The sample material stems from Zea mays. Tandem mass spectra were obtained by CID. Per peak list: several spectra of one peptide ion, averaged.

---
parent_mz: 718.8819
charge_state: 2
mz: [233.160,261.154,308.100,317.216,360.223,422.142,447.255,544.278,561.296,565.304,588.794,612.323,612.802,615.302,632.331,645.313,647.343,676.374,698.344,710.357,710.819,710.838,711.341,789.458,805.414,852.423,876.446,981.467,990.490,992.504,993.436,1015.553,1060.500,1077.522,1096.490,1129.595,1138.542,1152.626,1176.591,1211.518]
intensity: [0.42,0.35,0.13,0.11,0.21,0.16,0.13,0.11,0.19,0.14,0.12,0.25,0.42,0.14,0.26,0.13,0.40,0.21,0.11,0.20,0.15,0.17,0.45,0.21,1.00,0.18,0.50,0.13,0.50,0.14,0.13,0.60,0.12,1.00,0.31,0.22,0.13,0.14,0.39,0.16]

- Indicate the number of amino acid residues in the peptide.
  The peptide is 14 residues long.

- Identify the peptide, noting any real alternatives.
  FLVSNASAGC[Carbamidomethyl]IIGK (confident)

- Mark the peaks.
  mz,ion
317.216,y3
647.343,y6
805.414,y8
876.446,y9
990.490,y10
1077.522,y11
1176.591,y12
588.794,y12 2+
261.154,b2
360.223,b3
447.255,b4
561.296,b5
632.331,b6
1060.500,y11-NH3
615.302,b6-NH3
233.160,a2
710.357,p-NH3 2+

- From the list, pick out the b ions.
  b2, b3, b4, b5 and b6.

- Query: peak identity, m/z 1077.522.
  m/z: 1077.522 | Ion: y11 | Description: the last 11 residues (SNASAGCIIGK), charge 1+

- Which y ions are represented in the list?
  y3, y6, y8, y9, y10, y11 and y12.

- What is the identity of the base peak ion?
  At m/z 1077.522 the ion is y11, which denotes the last 11 residues (SNASAGCIIGK), charge 1+.